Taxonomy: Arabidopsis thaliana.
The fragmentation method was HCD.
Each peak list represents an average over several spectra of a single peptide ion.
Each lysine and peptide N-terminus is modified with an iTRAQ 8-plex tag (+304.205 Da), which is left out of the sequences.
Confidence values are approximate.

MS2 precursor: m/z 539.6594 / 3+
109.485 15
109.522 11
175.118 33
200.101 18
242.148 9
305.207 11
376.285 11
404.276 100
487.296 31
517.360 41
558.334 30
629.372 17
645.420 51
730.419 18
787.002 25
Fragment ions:
* 175.12 = y1
* 200.10 = int AAG
* 242.15 = int LQ
* 305.21 = tag ion
* 376.29 = a1
* 404.28 = b1
* 487.30 = y5
* 517.36 = b2
* 558.33 = y6
* 629.37 = y7
* 645.42 = b3
* 730.42 = y8
Candidates, best first: {"VLQLETAAGAAIR": "almost certain, 99%"}
Formula: C64[13C]7H125N20[15N]O21; Monoisotopic mass: 1615.9564 Da; Bonds covered: 8 of 12